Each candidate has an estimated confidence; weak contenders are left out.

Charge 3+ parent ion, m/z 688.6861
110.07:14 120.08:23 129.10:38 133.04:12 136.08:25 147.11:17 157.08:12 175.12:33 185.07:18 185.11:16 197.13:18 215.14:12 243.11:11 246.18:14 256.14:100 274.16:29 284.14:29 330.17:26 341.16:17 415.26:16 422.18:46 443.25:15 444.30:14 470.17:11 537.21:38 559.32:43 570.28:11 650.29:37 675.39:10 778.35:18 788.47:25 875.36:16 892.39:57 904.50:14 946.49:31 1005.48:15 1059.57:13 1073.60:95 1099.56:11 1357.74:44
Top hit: YSKPVIEELINQLDSC(cam)R
P(correct): 99%
Lower-ranked matches: none
Modified residues: carbamidomethylation on C16 | Chemical formula: C89H146N24O30S | Calculated monoisotopic mass: 2063.0357 Da | Error: +0.4 ppm | Cleavages seen: 8 of 16 | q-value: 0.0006
Labelled peaks:
- 133.04: immonium C(cam)
- 136.08: immonium Y
- 175.12: y1+
- 422.18: y3+
- 537.21: y4+
- 650.29: y5+
- 778.35: y6+
- 875.36: y7-NH3+
- 892.39: y7+
- 946.49: b8+
- 1005.48: y8+
- 1059.57: b9+

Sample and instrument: The study covers Spodoptera frugiperda and Trichoplusia ni. Sample conditions: strain: Sf21; material: cells; extract: tryptic peptides, high pH reversed-phase prefractionated; method: MaxQuant Andromeda peak list, HCD FTMS. The proteins underwent trypsin digestion. Where isotope peaks gave a fragment's charge, it was converted to its singly charged m/z.